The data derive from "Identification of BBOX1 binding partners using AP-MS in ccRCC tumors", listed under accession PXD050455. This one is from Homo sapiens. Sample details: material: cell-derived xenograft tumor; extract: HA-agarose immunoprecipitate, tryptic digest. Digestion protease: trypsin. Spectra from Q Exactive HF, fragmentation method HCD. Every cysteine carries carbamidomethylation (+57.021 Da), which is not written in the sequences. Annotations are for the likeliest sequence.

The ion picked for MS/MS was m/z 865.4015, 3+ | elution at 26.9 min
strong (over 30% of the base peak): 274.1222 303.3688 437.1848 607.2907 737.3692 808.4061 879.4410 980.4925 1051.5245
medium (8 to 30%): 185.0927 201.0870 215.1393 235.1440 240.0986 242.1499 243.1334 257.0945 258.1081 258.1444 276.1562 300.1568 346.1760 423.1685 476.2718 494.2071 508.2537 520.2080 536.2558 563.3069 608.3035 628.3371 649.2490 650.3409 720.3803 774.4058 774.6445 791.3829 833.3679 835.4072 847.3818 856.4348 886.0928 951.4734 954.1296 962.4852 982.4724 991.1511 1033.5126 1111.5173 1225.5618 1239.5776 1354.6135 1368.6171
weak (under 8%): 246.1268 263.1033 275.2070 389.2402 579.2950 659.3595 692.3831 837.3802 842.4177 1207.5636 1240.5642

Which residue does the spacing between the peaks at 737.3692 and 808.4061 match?
The gap equals 71.0369 and corresponds to alanine (A), which has a residue mass of 71.0371.

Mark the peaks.
276.1562: y2 | 389.2402: y3 | 476.2718: y4 | 563.3069: y5 | 650.3409: y6 | 737.3692: y7 | 808.4061: y8 | 274.1222: b2 | 437.1848: b3 | 536.2558: b4 | 607.2907: b5 | 720.3803: b6 | 835.4072: b7 | 982.4724: b8 | 1111.5173: b9 | 1239.5776: b10 | 1368.6171: b11 | 258.1444: y2-18 | 791.3829: y8-17 | 246.1268: a2 | 579.2950: a5 | 692.3831: a6 | 215.1393: LE-28 internal | 240.0986: EQ-18 internal | 243.1334: LE internal | 258.1081: EQ internal | 263.1033: DF internal | 300.1568: ALD internal | 423.1685: CYV internal | 494.2071: CYVA internal | 520.2080: DFEQ internal

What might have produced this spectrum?
#1 LCYVALDFEQEM[Oxidation]ATVASSSSLEK (confidence 0.99)

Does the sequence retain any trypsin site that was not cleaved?
Missed cleavages: none.

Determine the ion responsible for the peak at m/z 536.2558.
m/z: 536.2558 | Ion: b4 | Description: the first 4 residues (LCYV), charge 1+

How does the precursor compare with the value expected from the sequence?
With a calculated m/z of 865.4049, the error comes to -3.9 ppm.

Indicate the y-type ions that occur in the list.
y2, y3, y4, y5, y6, y7 and y8.